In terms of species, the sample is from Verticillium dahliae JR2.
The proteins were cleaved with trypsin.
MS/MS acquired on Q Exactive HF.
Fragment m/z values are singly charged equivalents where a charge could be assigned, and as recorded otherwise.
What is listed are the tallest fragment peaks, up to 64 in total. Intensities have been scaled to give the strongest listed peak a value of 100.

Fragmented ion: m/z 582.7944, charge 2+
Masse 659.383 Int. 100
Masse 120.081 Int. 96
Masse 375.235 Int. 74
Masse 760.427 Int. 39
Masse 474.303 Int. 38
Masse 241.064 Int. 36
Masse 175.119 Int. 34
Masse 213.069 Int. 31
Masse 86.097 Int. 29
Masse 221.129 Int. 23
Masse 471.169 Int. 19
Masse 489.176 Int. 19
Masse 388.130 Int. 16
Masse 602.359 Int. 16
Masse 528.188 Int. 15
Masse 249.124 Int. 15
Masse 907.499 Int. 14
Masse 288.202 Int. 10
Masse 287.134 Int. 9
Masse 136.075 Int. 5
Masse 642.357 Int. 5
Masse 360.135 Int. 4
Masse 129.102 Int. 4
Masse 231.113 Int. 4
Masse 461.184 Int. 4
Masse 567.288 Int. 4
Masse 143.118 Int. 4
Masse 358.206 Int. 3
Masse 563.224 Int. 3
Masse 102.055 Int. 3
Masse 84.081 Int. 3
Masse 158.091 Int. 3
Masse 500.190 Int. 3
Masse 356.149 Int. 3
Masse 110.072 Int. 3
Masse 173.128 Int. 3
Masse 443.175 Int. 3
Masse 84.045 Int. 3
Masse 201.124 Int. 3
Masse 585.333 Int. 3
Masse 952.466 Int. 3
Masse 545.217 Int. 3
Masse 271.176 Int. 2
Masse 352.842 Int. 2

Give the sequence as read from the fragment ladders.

Precursor (2+) at m/z 582.7944: neutral mass 1163.574 Da.

y ladder from the C-terminus, baseline water + proton = 19.018:
y1 175.119: +156.101 = R
y2 288.202: +113.083 = L/I
y3 375.235: +87.033 = S
y4 474.303: +99.068 = V
y5 602.359: +128.056 = Q
y6 659.383: +57.024 = G
y7 760.427: +101.044 = T
y8 907.499: +147.072 = F
Spacing between the final y ion and MH+: 257.08 = perhaps C(+57.02) + P, or E + Q (order unknown)

These singly charged ions give only part of the sequence: <257.08>FTGQVSLR. Leu and Ile weigh the same, so both are written L.

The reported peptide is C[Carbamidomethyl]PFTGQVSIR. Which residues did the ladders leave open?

C[Carbamidomethyl]P accounts for the 257.08 gap (calc. 257.083).
Peptide mass: 1163.576 Da (calculated).

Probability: 0.99
Annotation: 84.045 (immonium Q-NH3); 86.097 (immonium L/I); 120.081 (immonium F); 158.091 (y1-NH3); 173.128 (SI-CO internal); 175.119 (y1); 201.124 (SI internal); 221.129 (FT-CO internal); 231.113 (FT-H2O internal); 249.124 (FT internal); 271.176 (y2-NH3); 287.134 (TGQ internal); 288.202 (y2); 358.206 (y3-NH3); 375.235 (y3); 474.303 (y4); 545.217 (b5-H2O); 563.224 (b5); 585.333 (y5-NH3); 602.359 (y5); 642.357 (y6-NH3); 659.383 (y6); 760.427 (y7); 907.499 (y8)